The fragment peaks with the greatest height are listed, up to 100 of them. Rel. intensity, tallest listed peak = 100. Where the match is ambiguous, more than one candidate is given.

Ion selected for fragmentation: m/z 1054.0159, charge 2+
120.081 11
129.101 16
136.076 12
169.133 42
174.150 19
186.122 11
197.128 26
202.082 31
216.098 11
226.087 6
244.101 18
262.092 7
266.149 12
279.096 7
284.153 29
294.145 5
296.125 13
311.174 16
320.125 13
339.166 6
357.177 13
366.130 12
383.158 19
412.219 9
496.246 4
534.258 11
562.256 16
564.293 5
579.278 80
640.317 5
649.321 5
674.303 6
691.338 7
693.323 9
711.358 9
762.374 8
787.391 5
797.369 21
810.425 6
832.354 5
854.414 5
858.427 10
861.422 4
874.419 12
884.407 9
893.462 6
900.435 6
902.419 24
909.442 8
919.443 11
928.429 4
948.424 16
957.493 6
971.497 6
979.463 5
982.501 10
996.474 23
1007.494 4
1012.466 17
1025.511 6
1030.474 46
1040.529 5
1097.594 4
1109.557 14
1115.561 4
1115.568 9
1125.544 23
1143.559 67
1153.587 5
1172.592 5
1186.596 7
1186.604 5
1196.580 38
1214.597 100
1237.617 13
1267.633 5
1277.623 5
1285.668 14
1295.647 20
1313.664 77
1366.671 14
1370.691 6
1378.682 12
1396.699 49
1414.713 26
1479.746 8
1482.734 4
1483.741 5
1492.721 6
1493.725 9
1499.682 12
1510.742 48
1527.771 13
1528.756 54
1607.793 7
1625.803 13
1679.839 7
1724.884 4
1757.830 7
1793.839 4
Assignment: ENLFFNHQLAVTNPVSNY (very high, 99%)
Mods: none
Chemical formula: C96H139N25O29
Cleavages seen: 11 of 17
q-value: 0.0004
Precursor neutral mass: 2106.017 Da
Peptide ends: one end was not made by the enzyme
Residues the ladder does not order: E1-L3, F4-H7, N17-Y18
Fragment ions:
296.125	y2
383.158	y3
579.278	y5
693.323	y6
357.177	b3
902.419	b7
1030.474	b8
1143.559	b9
1214.597	b10
1313.664	b11
1414.713	b12
1528.756	b13
1625.803	b14
1724.884	b15
279.096	y2-NH3
366.130	y3-NH3
562.256	y5-NH3
339.166	b3-H2O
884.407	b7-H2O
1012.466	b8-H2O
1125.544	b9-H2O
1196.580	b10-H2O
1295.647	b11-H2O
1396.699	b12-H2O
1510.742	b13-H2O
1607.793	b14-H2O
216.098	a2
874.419	a7
1115.568	a9
1186.604	a10
1285.668	a11
169.133	internal PV-CO
197.128	internal PV
202.082	internal SN
311.174	internal NPV
412.219	internal VTNP
120.081	imm(F)
136.076	imm(Y)

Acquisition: Enzyme used for proteolysis: trypsin.